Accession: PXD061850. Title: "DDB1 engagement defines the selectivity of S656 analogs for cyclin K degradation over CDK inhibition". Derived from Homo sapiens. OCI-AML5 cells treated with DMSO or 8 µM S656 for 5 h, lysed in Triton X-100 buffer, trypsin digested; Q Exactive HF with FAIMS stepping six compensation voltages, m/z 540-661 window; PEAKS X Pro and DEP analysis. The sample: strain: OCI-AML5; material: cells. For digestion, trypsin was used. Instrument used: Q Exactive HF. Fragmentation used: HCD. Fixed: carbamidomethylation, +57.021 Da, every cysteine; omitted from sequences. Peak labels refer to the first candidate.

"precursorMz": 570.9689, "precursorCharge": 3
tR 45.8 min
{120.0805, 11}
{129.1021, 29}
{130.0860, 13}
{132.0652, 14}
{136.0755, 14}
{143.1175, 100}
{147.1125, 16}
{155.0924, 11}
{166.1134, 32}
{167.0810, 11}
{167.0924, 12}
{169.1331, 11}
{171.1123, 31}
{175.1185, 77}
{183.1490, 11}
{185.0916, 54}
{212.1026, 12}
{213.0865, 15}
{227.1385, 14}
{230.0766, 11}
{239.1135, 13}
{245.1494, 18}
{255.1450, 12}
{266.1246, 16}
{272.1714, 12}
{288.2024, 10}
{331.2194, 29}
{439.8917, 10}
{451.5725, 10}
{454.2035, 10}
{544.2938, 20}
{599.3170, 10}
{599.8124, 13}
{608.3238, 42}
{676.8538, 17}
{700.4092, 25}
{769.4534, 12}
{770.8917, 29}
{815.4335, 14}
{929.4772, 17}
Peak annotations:
* 175.12 = y1
* 331.22 = y2
* 166.11 = y2++
* 544.29 = y9++
* 608.32 = y10++
* 676.85 = y11++
* 770.89 = y13++
* 171.11 = b2
* 599.32 = y10-H2O++
* 599.81 = y10-NH3++
* 143.12 = a2
* 239.11 = int(TH)
* 266.12 = int(HQ)
* 454.20 = int(STHQ)
Peptide: AVSTHQITQLEGDRR
Match confidence: fairly confident, 90%
Runners-up: -
Mods: none
Elemental formula: C70H119N25O25
Theoretical neutral mass: 1709.8809 Da
Mass error: +2.3 ppm
Matched intensity: 52%
Bond coverage: 6 of 14
From protein: Syntaxin-8 (STX8, Q9UNK0)
Position in protein: 65-79
Taxon: Homo sapiens
Measured neutral mass: 1709.885 Da
Order taken from the database: A1-V2, S3-T4, I7-D13